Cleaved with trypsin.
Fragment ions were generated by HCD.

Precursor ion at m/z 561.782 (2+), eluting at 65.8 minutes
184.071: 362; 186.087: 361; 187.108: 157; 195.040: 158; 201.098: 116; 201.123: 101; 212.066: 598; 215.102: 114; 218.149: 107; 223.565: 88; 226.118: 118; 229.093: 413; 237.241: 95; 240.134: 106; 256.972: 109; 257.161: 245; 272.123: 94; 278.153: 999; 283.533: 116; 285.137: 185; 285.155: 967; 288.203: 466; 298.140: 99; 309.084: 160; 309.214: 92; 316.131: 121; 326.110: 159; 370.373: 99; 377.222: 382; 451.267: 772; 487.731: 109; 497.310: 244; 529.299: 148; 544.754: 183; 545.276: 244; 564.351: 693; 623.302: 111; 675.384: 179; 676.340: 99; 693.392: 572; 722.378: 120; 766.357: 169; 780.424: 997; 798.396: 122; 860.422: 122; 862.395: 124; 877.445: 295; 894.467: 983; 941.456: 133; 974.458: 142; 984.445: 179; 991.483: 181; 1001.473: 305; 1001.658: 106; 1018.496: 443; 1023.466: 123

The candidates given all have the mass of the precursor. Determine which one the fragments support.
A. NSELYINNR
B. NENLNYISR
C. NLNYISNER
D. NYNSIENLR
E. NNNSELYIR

The answer is E. The matched b and y ions number 0 for A, 0 for B, 0 for C, 1 for D and 7 for E.

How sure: 0.99
Peak identities: [(201.098, "a2"), (212.066, "b2-NH3"), (229.093, "b2"), (288.203, "y2"), (326.110, "b3-NH3"), (451.267, "y3"), (564.351, "y4"), (675.384, "y5-H2O"), (693.392, "y5"), (780.424, "y6"), (877.445, "y7-NH3"), (894.467, "y7"), (991.483, "y8-NH3")]